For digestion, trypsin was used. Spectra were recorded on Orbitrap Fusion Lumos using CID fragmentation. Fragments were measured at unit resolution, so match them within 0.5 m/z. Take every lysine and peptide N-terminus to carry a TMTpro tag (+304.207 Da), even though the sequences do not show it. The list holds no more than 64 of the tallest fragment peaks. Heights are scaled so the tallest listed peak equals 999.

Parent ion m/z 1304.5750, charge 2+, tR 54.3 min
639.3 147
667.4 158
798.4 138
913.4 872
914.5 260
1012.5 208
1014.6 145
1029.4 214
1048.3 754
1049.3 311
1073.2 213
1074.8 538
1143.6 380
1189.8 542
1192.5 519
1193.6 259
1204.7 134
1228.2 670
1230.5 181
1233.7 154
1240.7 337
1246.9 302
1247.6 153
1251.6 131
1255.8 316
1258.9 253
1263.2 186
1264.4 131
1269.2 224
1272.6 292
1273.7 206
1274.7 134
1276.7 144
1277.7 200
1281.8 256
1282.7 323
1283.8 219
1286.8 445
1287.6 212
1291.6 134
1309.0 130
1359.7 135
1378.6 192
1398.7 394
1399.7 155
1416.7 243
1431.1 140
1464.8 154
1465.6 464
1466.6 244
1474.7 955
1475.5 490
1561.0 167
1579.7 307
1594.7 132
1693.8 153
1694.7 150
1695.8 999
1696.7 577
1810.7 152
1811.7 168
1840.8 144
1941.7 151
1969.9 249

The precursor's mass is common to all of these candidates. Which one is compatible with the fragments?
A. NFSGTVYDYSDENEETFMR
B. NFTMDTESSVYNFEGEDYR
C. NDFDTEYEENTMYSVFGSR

Select B (NFTMDTESSVYNFEGEDYR). b and y ions matched in the spectrum: 1 for A, 21 for B and 1 for C.

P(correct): 99%
Peak annotations:
639.3,y5
667.4,b3
798.4,b4
913.4,b5
914.5,b5 13C
1014.6,b6
1029.4,y8
1143.6,b7
1192.5,y9
1193.6,y9 13C
1230.5,b8
1291.6,y10
1378.6,y11
1398.7,b10-H2O
1416.7,b10
1465.6,y12
1466.6,y12 13C
1579.7,b11
1594.7,y13
1693.8,b12
1694.7,b12 13C
1695.8,y14
1696.7,y14 13C
1810.7,y15
1811.7,y15 13C
1840.8,b13
1941.7,y16
1969.9,b14